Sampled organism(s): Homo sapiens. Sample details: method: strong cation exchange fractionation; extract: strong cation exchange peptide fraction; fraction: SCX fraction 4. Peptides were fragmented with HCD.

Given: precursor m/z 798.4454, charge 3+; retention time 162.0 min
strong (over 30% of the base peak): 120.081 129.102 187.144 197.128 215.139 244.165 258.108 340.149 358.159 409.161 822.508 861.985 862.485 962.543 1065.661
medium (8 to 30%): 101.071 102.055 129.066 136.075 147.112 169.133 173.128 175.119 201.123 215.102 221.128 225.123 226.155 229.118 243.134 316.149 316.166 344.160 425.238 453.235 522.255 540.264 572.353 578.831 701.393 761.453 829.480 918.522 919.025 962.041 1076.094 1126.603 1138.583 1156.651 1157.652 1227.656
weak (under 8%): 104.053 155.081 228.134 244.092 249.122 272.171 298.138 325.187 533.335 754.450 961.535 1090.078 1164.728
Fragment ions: 147.11 y1 +K, 244.17 y2 +P, 1065.66 y10, 533.34 y10++, 1164.73 y11 +V, 861.99 y16++, 918.52 y17++ +L, 962.04 y18++ +S, 1076.09 y20++ +DL, 243.13 b2 +EL, 358.16 b3 +D, 129.10 y1-H2O, 226.16 y2-H2O, 225.12 b2-H2O, 340.15 b3-H2O, 453.24 b4-H2O, 540.26 b5-H2O, 102.06 a1, 215.14 a2, 298.14 int(DLS-H2O), 316.15 int(DLS), 425.24 int(EVPV), 862.49 y16++ M+1, 919.03 y17++ M+1, 962.54 y18++ M+1
Interpretation: ELDLSLSDLNEVPVKELAALPK (prob. 90%)
Molecular formula: C107H181N25O36 | Error: +1.8 ppm | Matched intensity: 50% | Backbone bonds with an ion: 9 of 21 | Species: Homo sapiens | Neutral mass: 2392.314 Da